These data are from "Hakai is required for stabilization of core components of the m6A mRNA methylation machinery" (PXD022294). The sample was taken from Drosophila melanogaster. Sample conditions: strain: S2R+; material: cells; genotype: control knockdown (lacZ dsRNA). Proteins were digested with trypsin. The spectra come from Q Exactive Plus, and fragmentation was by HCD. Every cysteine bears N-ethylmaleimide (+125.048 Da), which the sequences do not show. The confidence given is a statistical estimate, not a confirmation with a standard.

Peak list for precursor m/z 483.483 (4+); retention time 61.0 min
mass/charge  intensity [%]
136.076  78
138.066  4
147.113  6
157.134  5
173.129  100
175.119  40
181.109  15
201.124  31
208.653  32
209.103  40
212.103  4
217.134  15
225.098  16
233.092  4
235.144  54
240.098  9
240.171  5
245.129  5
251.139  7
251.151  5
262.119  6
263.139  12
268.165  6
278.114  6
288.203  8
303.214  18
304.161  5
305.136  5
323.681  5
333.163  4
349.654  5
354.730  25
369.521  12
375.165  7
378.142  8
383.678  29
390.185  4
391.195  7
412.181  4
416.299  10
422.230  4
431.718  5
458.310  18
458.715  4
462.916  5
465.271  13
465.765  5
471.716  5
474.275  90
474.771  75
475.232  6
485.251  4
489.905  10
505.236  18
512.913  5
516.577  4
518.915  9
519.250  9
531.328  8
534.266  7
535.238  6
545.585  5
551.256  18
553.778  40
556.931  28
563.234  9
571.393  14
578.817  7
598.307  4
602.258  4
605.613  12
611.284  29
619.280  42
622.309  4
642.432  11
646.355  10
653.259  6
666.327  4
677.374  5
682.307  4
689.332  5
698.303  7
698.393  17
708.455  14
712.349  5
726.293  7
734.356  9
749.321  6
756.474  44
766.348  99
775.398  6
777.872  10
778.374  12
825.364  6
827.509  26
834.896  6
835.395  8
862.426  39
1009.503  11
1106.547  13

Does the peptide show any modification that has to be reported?
No.

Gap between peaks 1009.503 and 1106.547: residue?
Gap 97.044: proline (P), residue mass 97.053.

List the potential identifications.
VYNSHSHPFSEDDIKR, 0.99

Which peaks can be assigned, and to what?
136.076: imm. Y, 175.119: y1, 208.653: y3(2+), 235.144: a2, 245.129: b2-H2O, 263.139: b2, 303.214: y2, 323.681: y5(2+), 369.521: y9(3+), 416.299: y3, 431.718: y7(2+), 458.715: y15(4+), 489.905: y12(3+), 518.915: y13(3+), 519.250: y13(3+)+i, 531.328: y4, 553.778: y9(2+), 556.931: y14(3+), 611.284: y15(3+), 622.309: y10(2+), 646.355: y5, 734.356: y12(2+), 775.398: y6, 777.872: y13(2+), 778.374: y13(2+)+i, 825.364: b7, 834.896: y14(2+), 835.395: y14(2+)+i, 862.426: y7, 1009.503: y8, 1106.547: y9
Probably co-isolated: HANGALLIR/2 at m/z 482.79, with 209.103: b2, 288.203: y2, 642.432: y6, 677.374: b7, 756.474: y7, 827.509: y8